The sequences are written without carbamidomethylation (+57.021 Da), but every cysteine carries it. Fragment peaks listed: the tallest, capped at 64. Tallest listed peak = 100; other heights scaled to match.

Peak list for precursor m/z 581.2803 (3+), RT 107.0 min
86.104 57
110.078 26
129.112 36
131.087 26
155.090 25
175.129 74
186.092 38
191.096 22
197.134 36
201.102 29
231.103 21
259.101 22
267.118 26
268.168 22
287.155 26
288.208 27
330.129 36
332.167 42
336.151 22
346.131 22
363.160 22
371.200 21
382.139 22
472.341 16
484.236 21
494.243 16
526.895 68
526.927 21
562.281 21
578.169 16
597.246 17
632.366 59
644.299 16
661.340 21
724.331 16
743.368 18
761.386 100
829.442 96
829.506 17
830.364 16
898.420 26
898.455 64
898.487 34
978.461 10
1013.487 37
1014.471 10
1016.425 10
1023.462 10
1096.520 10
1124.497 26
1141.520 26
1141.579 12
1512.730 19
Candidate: ASAEEIQDHECAILR
Confidence in the match: 99%
Calculated mass: 1740.8101 Da
Bonds covered: 7 of 14
Protein: CDP-diacylglycerol pyrophosphatase (cdh, Q9ZKX9)
Species: Helicobacter pylori
Neutral mass: 1740.819 Da
Peak identities:
86.104 57 ?
110.078 26 ?
129.112 36 ?
131.087 26 ?
155.090 25 ?
175.129 74 ?
186.092 38 ?
191.096 22 ?
197.134 36 ?
201.102 29 ?
231.103 21 ?
259.101 22 ?
267.118 26 ?
268.168 22 ?
287.155 26 ?
288.208 27 y2
330.129 36 int(AEE)
332.167 42 ?
336.151 22 ?
346.131 22 ?
363.160 22 ?
371.200 21 ?
382.139 22 int(DHE)
472.341 16 ?
484.236 21 ?
494.243 16 ?
526.895 68 ?
526.927 21 ?
562.281 21 ?
578.169 16 ?
597.246 17 ?
632.366 59 y5
644.299 16 ?
661.340 21 ?
724.331 16 ?
743.368 18 ?
761.386 100 y6
829.442 96 ?
829.506 17 ?
830.364 16 ?
898.420 26 ?
898.455 64 y7
898.487 34 ?
978.461 10 ?
1013.487 37 y8
1014.471 10 ?
1016.425 10 ?
1023.462 10 ?
1096.520 10 ?
1124.497 26 y9-NH3
1141.520 26 y9
1141.579 12 ?
1512.730 19 y12

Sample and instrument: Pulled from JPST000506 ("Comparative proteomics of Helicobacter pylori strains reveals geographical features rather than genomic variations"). Experimental condition: organism: Helicobacter pylori. Peptides were produced with trypsin as the protease.